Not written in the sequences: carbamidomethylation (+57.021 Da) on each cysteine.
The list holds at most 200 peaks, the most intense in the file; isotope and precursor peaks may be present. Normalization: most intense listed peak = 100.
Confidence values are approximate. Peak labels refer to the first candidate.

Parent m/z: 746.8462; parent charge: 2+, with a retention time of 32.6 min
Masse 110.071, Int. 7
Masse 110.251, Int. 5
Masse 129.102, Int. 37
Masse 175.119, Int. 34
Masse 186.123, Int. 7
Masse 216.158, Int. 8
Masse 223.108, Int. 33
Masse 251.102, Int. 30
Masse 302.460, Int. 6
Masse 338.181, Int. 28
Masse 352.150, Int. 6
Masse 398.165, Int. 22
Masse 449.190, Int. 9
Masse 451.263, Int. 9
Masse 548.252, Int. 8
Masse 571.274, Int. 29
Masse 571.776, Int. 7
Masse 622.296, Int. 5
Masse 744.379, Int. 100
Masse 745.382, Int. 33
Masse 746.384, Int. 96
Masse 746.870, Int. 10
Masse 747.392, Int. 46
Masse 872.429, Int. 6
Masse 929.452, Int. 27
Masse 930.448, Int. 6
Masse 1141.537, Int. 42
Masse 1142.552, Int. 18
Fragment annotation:
175.119 → y(1) +R
449.190 → y(3) +CN
548.252 → y(4) +V
744.379 → y(6) +PV
872.429 → y(7) +Q
929.452 → y(8) +G
1141.537 → y(10) +PD
571.274 → y(10)^2
251.102 → b(2) +SY
352.150 → b(3) +T
223.108 → a(2)
398.165 → internal-PDGQ
571.776 → y(10)^2 13C
745.382 → y(6) 13C
930.448 → y(8) 13C
Peptide: SYTPDGQPVVCNR
Probability: 0.99
Runners-up: none
Calculated monoisotopic mass: 1491.6776 Da | Cleavages seen: 8 of 12 | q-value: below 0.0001 | Protein match: Tetraspanin (100121421, A0A7M7INX4) | Species: Nasonia vitripennis | Observed mass: 1491.678 Da | Order not fixed by the main ion series: S1-Y2, P4-D5, P8-V9, C11-N12

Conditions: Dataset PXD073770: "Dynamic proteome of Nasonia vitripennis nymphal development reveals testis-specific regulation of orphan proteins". Origin (species): Nasonia vitripennis. Digestion of the proteins employed trypsin. Instrument used: Q Exactive HF.